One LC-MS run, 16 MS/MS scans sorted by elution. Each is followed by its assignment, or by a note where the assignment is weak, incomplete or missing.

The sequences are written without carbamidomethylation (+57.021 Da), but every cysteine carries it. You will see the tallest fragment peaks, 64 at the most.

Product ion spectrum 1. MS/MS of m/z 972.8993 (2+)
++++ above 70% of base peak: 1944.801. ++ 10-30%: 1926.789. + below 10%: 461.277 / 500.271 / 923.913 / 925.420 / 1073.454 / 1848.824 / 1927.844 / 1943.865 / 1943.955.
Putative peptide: EKEIS(ph)DDEAEEEKGEK
Estimated confidence: weak
Peak assignments: 461.28 is y4; 500.27 is b4; 923.91 is p-H3PO4(2+); 1944.80 is p

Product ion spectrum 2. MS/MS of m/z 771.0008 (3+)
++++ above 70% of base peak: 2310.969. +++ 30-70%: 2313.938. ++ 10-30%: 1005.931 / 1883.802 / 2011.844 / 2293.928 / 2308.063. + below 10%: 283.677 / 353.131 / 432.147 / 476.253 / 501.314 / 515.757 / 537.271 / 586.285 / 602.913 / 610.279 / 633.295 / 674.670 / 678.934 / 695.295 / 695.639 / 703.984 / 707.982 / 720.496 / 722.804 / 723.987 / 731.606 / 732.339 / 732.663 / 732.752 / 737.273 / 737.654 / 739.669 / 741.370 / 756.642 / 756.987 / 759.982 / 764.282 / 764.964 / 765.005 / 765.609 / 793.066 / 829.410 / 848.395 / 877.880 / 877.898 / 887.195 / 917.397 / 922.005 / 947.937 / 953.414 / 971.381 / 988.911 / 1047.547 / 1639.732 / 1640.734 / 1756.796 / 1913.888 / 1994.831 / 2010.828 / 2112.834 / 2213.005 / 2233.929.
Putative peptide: no reliable match

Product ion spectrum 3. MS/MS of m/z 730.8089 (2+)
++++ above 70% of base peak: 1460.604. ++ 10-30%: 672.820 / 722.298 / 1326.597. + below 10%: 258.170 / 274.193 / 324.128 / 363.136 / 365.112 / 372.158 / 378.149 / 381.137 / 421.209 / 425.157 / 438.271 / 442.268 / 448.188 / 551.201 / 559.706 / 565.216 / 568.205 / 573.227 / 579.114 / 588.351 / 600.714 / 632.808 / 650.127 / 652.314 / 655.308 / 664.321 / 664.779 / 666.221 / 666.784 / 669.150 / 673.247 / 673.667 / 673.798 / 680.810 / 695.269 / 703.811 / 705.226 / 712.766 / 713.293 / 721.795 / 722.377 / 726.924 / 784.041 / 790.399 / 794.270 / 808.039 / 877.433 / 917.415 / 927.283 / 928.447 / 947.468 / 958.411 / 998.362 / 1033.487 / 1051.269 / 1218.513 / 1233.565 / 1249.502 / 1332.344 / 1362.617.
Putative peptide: QNSSS(ph)SDSGGSIVR
Estimated confidence: weak
Other contenders: QNSS(ph)SSDSGGSIVR (very weak); QNS(ph)SSSDSGGSIVR (very weak); QNSSSS(ph)DSGGSIVR (very weak)
Species: Homo sapiens
Peak assignments for the first candidate: 274.19 is y2; 573.23 is b6-H3PO4; 588.35 is y6; 666.78 is y13(2+); 721.80 is p-H2O(2+); 722.30 is p-NH3(2+); 790.40 is y8; 877.43 is y9; 1033.49 is y11-H3PO4; 1218.51 is y12

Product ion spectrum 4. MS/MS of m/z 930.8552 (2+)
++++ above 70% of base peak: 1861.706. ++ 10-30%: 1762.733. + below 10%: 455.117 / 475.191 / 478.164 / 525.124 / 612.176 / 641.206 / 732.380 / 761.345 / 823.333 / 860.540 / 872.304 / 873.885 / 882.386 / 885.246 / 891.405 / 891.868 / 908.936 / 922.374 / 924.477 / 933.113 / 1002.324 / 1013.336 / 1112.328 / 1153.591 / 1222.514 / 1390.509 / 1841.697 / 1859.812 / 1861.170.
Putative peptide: RSDDS(ph)DEDEPCAISGK
Estimated confidence: very weak
Other contenders: RS(ph)DDSDEDEPCAISGK (very weak)
Peak assignments for the first candidate: 732.38 is y7; 885.25 is b7

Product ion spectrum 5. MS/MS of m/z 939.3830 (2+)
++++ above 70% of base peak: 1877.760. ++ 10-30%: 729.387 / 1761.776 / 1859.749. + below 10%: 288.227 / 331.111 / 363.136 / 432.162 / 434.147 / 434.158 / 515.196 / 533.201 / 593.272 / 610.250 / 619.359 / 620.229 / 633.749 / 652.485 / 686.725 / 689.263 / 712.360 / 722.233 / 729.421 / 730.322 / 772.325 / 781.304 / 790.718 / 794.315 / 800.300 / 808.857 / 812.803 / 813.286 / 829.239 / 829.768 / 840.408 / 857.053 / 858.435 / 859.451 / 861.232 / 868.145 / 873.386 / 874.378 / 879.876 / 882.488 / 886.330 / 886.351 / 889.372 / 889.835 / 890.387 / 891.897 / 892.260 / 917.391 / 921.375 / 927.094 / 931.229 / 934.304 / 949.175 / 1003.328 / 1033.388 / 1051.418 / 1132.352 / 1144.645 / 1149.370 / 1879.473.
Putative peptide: CTSTTSS(ph)QSEPSEQLR
Estimated confidence: very weak
Other contenders: CTSTTS(ph)SQSEPSEQLR (very weak); CTSTTSSQS(ph)EPSEQLR (very weak); CTS(ph)TTSSQSEPSEQLR (very weak)
Peak assignments for the first candidate: 331.11 is b3-H2O; 432.16 is b4-H2O; 533.20 is b5-H2O; 620.23 is b6-H2O; 712.36 is y6-NH3; 729.39 is y6; 808.86 is y14(2+); 840.41 is y7-H2O; 858.44 is y7; 890.39 is p-H3PO4(2+); 1051.42 is b10-H3PO4; 1132.35 is b10-NH3; 1149.37 is b10; 1877.76 is p

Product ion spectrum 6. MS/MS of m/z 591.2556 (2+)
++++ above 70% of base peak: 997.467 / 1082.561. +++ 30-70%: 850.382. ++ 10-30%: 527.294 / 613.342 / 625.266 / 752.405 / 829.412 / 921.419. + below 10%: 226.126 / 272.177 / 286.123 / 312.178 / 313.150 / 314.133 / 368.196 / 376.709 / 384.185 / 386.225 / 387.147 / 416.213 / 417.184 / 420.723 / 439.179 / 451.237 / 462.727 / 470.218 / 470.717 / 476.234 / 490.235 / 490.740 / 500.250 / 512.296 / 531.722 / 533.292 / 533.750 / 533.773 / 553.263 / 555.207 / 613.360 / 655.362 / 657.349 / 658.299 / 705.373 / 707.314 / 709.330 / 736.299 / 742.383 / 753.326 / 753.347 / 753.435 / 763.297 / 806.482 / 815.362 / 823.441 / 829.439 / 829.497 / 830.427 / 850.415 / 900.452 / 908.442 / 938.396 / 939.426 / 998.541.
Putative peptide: EMAPQSVS(ph)PR
Estimated confidence: strong
Other contenders: EMAPQS(ph)VSPR (very weak)
Molecular formula: C45H77N14O19PS | Precursor mass error: +1.6 ppm | Explained intensity: 33% | Species: Homo sapiens
Peak assignments for the first candidate: 272.18 is y2; 313.15 is internal PQS; 376.71 is y7-H3PO4(2+); 384.19 is internal APQS; 417.18 is y7-NH3(2+); 527.29 is y5-H3PO4; 625.27 is y5; 655.36 is y6-H3PO4; 736.30 is y6-NH3; 752.41 is y7-H3PO4; 753.33 is y6; 823.44 is y8-H3PO4; 850.38 is y7; 921.42 is y8

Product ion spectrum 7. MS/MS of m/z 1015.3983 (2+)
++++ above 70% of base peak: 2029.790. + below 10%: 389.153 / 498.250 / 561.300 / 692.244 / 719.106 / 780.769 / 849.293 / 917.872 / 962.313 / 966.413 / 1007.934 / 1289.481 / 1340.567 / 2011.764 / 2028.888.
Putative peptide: MPCESSPPESADT(ph)PTSTR
Estimated confidence: very weak
Other contenders: MPCESSPPES(ph)ADTPTSTR (very weak)
Peak assignments for the first candidate: 561.30 is y5; 692.24 is b6; 966.41 is p-H3PO4(2+); 2029.79 is p

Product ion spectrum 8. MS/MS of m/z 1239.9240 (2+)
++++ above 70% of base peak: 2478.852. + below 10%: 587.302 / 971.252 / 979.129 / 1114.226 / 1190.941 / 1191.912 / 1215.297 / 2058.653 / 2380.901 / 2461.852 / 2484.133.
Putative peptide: no confident match

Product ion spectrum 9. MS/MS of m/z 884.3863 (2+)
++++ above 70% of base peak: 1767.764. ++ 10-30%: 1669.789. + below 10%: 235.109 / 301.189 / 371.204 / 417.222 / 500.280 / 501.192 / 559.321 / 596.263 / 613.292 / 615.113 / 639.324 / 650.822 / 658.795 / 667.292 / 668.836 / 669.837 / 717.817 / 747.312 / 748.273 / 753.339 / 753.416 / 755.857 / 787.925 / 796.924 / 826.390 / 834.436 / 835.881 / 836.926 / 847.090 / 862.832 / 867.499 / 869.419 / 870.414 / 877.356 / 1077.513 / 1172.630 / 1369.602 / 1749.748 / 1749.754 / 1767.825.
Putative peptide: DFATPSLHTSDQS(ph)PGK
Estimated confidence: moderate
Other contenders: DFATPSLHTS(ph)DQSPGK (very weak)
Species: Homo sapiens
Peak assignments for the first candidate: 235.11 is a2; 301.19 is y3; 613.29 is y6-H3PO4; 667.29 is y12(2+); 668.84 is y13-H3PO4(2+); 717.82 is y13(2+); 753.34 is y14(2+); 869.42 is b8; 1369.60 is b13-H3PO4; 1767.76 is p

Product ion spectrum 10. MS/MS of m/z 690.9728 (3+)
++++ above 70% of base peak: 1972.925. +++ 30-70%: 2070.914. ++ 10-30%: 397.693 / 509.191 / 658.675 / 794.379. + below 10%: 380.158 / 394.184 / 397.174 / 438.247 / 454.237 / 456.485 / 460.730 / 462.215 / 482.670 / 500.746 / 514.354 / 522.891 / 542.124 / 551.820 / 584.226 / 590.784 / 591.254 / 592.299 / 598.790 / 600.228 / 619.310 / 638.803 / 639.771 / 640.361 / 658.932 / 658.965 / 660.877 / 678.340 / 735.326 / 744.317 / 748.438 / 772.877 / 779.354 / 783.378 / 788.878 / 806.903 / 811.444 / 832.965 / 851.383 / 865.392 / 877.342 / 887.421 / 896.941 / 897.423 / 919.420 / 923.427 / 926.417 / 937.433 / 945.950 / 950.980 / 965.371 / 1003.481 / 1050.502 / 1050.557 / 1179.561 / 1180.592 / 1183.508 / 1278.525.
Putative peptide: T(ph)PTDPGLDSALEPSGDPHGK
Estimated confidence: moderate
Other contenders: TPT(ph)DPGLDSALEPSGDPHGK (very weak)
Species: Homo sapiens
Peak assignments for the first candidate: 397.17 is b4-H3PO4; 397.69 is y8(2+); 438.25 is y4; 462.22 is y9(2+); 591.25 is internal PSGDPH; 779.35 is b8-H3PO4; 788.88 is y16(2+); 794.38 is y8; 877.34 is b8; 923.43 is y9; 937.43 is b10-H3PO4; 1050.50 is b11-H3PO4; 1179.56 is b12-H3PO4; 2070.91 is p

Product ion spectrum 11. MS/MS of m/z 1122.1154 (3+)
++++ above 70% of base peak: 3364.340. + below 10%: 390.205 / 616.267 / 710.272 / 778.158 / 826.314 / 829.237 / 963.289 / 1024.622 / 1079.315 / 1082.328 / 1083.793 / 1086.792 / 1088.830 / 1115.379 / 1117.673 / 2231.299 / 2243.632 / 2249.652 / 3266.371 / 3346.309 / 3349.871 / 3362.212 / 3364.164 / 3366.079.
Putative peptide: EGETQGVAFEHES(ph)PADFQNSQS(ph)PVQDQDK
Estimated confidence: very weak
Other contenders: EGET(ph)QGVAFEHESPADFQNSQS(ph)PVQDQDK (very weak); EGETQGVAFEHESPADFQNS(ph)QS(ph)PVQDQDK (very weak)
Peak assignments for the first candidate: 390.21 is y3; 616.27 is y5-NH3; 3364.34 is p

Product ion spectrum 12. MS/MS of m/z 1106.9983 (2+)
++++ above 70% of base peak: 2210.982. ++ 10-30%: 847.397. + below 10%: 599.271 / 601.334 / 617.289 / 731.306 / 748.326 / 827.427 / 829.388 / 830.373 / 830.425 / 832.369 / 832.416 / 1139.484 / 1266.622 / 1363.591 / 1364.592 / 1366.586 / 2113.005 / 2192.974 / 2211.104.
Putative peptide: (pyro)-QTEIAYGTLDSGS(ph)TKEFFR
Estimated confidence: very weak
Other contenders: (pyro)-QTEIAYGTLDS(ph)GSTKEFFR (very weak)
Peak assignments for the first candidate: 827.43 is y6; 829.39 is b8-H2O; 830.37 is b8-NH3; 847.40 is b8; 1366.59 is y11

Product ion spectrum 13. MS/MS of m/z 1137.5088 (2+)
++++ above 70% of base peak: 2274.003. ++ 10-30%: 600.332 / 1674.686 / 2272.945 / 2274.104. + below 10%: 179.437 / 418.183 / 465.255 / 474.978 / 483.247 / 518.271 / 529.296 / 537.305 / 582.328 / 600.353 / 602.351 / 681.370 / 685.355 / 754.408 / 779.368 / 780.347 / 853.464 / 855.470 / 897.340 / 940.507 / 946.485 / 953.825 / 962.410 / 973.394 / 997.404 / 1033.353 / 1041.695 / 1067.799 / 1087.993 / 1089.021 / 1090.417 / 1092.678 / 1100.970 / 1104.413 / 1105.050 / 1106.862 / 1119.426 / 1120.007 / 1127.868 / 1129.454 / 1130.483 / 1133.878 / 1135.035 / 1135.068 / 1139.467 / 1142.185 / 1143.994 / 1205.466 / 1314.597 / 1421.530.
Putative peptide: GAASTLVPGVSETSAS(ph)PGS(ph)PSVR
Estimated confidence: weak
Other contenders: GAASTLVPGVSETSAS(ph)PGSPS(ph)VR (very weak); GAASTLVPGVSETS(ph)ASPGS(ph)PSVR (very weak); GAASTLVPGVSETS(ph)ASPGSPS(ph)VR (very weak)
Species: Homo sapiens
Peak assignments for the first candidate: 483.25 is b6-H2O; 582.33 is b7-H2O; 600.33 is b7; 681.37 is y7-H3PO4; 754.41 is b9; 853.46 is b10; 940.51 is b11; 1104.41 is y10; 1205.47 is y11; 1421.53 is y13; 1674.69 is y16; 2274.00 is p

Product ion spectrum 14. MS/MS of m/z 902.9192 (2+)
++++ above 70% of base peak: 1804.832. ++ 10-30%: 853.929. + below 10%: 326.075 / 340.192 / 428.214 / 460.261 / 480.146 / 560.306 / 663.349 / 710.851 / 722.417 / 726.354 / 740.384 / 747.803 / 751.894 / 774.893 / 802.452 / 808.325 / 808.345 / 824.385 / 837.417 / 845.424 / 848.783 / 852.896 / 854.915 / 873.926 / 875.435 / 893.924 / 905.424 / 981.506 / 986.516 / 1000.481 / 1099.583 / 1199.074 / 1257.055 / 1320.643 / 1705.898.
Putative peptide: TGS(ph)PGPELLFHEGQQK
Estimated confidence: strong
Molecular formula: C76H118N21O28P | Precursor mass error: +2.5 ppm | Explained intensity: 77% | Species: Homo sapiens
Peak assignments: 326.08 is b3; 480.15 is b5; 663.35 is y11(2+); 726.35 is y6; 740.38 is y13(2+); 774.89 is y14-H3PO4(2+); 853.93 is p-H3PO4(2+); 893.92 is p-H2O(2+); 981.51 is b10-H3PO4; 986.52 is y8; 1099.58 is y9; 1804.83 is p

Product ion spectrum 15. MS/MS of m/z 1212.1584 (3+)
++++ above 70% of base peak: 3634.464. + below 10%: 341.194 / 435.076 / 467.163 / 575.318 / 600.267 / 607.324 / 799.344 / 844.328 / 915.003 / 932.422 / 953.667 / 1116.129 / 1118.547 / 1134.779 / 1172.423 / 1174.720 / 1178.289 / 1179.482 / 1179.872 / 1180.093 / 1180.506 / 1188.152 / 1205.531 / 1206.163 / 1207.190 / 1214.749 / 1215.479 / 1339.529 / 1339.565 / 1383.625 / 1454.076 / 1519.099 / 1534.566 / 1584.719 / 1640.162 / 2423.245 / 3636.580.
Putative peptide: GAVENEEDLPELSDS(ph)GDEAAWEDEDDADLPHGK
Estimated confidence: weak
Other contenders: GAVENEEDLPELS(ph)DSGDEAAWEDEDDADLPHGK (very weak)
Peak assignments for the first candidate: 341.19 is y3; 600.27 is b6; 799.34 is y14(2+); 844.33 is b8; 1179.48 is p-H3PO4(3+); 1206.16 is p-H2O(3+); 1339.53 is y24(2+); 1383.63 is b13; 3634.46 is p

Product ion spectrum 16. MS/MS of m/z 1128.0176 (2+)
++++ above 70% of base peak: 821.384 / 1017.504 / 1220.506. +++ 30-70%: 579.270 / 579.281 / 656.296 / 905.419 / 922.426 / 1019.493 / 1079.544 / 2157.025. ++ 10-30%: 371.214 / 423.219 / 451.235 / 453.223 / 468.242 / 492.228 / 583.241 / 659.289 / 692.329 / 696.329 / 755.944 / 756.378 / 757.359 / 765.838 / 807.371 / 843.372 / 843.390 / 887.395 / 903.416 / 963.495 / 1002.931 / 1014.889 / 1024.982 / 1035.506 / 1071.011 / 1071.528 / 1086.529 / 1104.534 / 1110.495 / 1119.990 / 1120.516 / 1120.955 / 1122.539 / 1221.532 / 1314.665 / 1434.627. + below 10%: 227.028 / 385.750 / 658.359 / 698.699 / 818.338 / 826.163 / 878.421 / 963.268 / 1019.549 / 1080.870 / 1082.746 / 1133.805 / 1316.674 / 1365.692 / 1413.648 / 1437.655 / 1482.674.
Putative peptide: (pyro)-QPLEQNQTIS(ph)PLSTYEESK
Estimated confidence: moderate
Other contenders: (pyro)-QPLEQNQTISPLSTY(ph)EESK (very weak)
Species: Homo sapiens
Peak assignments for the first candidate: 468.24 is internal PLEQ; 492.23 is y4; 579.28 is b5; 821.38 is b7; 843.37 is y7; 922.43 is b8; 1017.50 is b9-H2O; 1035.51 is b9; 1104.53 is b10-H3PO4; 1122.54 is y10-H3PO4; 1220.51 is y10; 1314.67 is b12-H3PO4; 1434.63 is y12

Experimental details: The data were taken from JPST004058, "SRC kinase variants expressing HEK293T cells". Organism of origin: Homo sapiens. Lysate digested with EasyPep Mini kit; phosphopeptides enriched with High-Select TiO2 kit; LC-MS/MS. Conditions of this sample: strain: HEK293T; material: cell lysate; extract: TiO2 phosphopeptide enrichment; genotype: GFP only (control). The peptides come from proteins digested with trypsin.